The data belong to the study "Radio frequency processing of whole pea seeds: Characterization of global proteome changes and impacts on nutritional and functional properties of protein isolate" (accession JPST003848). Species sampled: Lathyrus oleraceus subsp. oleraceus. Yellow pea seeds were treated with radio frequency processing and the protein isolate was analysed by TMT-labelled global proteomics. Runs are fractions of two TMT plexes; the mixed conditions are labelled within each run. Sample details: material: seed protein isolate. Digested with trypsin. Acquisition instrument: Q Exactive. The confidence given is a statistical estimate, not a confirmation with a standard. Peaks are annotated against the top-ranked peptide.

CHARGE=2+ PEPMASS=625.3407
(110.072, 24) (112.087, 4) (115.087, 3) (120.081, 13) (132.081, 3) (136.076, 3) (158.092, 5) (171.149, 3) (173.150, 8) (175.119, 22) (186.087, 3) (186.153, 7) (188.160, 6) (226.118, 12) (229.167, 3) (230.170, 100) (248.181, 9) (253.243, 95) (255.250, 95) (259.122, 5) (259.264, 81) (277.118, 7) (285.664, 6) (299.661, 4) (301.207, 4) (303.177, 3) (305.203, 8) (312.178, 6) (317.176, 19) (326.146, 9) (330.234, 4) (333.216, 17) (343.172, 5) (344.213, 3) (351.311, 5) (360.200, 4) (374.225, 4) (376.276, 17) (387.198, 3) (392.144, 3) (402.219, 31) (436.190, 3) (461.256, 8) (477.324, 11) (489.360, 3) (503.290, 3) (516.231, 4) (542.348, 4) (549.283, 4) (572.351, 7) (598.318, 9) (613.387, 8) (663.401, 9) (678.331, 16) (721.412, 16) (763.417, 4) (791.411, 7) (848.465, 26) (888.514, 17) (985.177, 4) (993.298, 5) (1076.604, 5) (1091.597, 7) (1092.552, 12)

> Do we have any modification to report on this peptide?
Yes. Reportable: a TMT 6/10/11-plex tag on the N-terminus.

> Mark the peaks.
y1 +R at 175.119 | y2 +Q at 303.177 | y3 +G at 360.200 | y5 +LV at 572.351 | y7 +FE at 848.465 | b2 +[TMT6plex]-GD at 402.219 | b3 +F at 549.283 | b4 +E at 678.331 | b5 +L at 791.411 | y1-17 at 158.092 | y3-17 at 343.172 | a2 at 374.225 | a5 at 763.417 | imm. R-17 at 112.087 | imm. F at 120.081 | whole tag at 230.170

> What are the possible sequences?
* [TMT6plex]-GDFELVGQR	99%

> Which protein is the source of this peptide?
Vicilin, 14 kDa component (P02856, Pisum sativum), residues 108 to 116; the same sequence is also encoded elsewhere (other genes: 16).

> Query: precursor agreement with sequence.
Computed m/z 625.3405, giving +0.2 ppm error.

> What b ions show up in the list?
b2, b3, b4 and b5.